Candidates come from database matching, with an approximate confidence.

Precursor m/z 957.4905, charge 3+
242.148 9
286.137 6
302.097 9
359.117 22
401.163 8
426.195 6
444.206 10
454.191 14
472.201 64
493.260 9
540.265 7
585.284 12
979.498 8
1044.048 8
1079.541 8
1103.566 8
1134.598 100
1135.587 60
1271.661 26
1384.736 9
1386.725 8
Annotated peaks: y12 1134.598, b5 472.201, y13 1271.661, b5-H2O 454.191, b6 585.284, a5 444.206, IQ internal 242.148, y14 1384.736, DDA internal 302.097, y5 493.260, y20 2+ 1044.048, b4 401.163, b3 286.137
Suggested sequence: GLDDAIQALQM[Oxidation]QSVLHPSSLGSLATSSK
Assignment confidence: strong
Formula: C121H204N34O44S | Precursor error: +0.2 ppm | Cleavages seen: 9 of 27 | From protein: Maintenance of mitochondrial morphology protein 1 (MMM1, P41800) | Residues: 64-91

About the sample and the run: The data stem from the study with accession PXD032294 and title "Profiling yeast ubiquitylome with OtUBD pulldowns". Species: Saccharomyces cerevisiae. The sample: material: whole cell lysate, affinity pulldown eluate; medium: YPD; time: mid-exponential phase. Protease: trypsin. Mass spectrometer: Q Exactive.